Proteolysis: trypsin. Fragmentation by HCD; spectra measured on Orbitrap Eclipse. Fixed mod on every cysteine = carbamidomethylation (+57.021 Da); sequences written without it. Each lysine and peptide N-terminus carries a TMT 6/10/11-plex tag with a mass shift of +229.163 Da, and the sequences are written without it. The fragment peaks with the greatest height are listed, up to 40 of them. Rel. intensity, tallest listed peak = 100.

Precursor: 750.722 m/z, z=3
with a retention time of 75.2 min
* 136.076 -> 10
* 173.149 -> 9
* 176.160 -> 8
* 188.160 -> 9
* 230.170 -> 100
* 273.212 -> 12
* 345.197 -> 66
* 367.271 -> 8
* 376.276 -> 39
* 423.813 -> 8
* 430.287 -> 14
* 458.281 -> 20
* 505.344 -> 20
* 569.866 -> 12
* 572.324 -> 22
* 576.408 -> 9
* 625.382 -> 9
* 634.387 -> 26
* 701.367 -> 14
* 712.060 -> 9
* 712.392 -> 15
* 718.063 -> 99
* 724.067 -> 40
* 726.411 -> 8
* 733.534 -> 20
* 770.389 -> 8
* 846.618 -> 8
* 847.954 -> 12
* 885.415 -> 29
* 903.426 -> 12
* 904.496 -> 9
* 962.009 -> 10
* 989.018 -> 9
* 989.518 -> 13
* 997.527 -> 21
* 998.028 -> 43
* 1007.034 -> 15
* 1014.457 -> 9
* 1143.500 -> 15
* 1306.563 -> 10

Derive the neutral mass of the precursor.
It comes to 2249.144 Da, via (m/z − 1.00728) × 3.

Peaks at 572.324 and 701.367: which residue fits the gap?
The interval measures 129.043 and matches glutamate (E), residue mass 129.043.

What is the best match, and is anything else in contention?
DINES(ph)DEEYIKK
Estimated confidence: 99%

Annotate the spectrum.
m/z 376.276: y1
m/z 733.534: y2
m/z 367.271: y2++
m/z 846.618: y3
m/z 423.813: y3++
m/z 505.344: y4++
m/z 569.866: y5++
m/z 634.387: y6++
m/z 345.197: b1
m/z 458.281: b2
m/z 572.324: b3
m/z 701.367: b4
m/z 625.382: y6-H2O++
m/z 726.411: y8-H3PO4++
m/z 847.954: y10-H3PO4++
m/z 904.496: y11-H3PO4++
m/z 770.389: b5-H3PO4
m/z 885.415: b6-H3PO4
m/z 1014.457: b7-H3PO4
m/z 1143.500: b8-H3PO4
m/z 1306.563: b9-H3PO4
m/z 430.287: a2
m/z 718.063: prec-H3PO4+++
m/z 136.076: imm. Y
m/z 230.170: cleaved tag

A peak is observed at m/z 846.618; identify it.
The peak at m/z 846.618 comes from y3, that is, the last 3 residues (IKK), charge 1+.

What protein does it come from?
WD repeat-containing protein, putative (PF3D7_1410300, Q8ILZ2), residues 3393 to 3404.